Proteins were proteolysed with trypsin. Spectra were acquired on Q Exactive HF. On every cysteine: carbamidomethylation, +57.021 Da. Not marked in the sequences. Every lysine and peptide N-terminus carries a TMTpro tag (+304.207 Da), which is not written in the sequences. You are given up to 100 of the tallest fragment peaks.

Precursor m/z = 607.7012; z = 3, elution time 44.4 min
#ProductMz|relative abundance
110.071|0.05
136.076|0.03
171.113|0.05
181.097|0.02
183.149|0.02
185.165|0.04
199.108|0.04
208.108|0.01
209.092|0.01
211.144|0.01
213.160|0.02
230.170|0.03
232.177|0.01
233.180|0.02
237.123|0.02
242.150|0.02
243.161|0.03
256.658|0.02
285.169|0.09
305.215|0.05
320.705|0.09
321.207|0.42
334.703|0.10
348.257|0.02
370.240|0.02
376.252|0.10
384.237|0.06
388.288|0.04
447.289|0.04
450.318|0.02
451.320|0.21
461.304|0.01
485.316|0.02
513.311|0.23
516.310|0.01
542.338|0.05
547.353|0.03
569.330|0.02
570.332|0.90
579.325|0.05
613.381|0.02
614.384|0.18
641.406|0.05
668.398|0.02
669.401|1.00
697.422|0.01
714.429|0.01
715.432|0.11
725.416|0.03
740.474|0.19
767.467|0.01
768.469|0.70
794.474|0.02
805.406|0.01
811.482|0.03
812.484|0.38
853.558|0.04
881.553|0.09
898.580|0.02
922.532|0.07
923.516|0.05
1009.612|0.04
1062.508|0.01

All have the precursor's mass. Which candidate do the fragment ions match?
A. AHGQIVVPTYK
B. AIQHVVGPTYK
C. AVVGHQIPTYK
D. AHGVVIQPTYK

It's D: AHGVVIQPTYK.

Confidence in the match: 0.99
Fragment matches: 110.071 [H immonium] | 136.076 [Y immonium] | 171.113 [PT-CO internal] | 181.097 [PT-H2O internal] | 185.165 [VI-CO internal] | 199.108 [PT internal] | 213.160 [VI internal] | 242.150 [IQ internal] | 305.215 [tag ion] | 348.257 [a1] | 376.252 [b1] | 451.320 [y1] | 485.316 [a2] | 513.311 [b2] | 542.338 [a3] | 570.332 [b3] | 614.384 [y2] | 641.406 [a4] | 669.401 [b4] | 697.422 [y3-H2O] | 715.432 [y3] | 740.474 [a5] | 768.469 [b5] | 794.474 [y4-H2O] | 812.484 [y4] | 853.558 [a6] | 881.553 [b6] | 922.532 [y5-H2O] | 923.516 [y5-NH3] | 1009.612 [b7]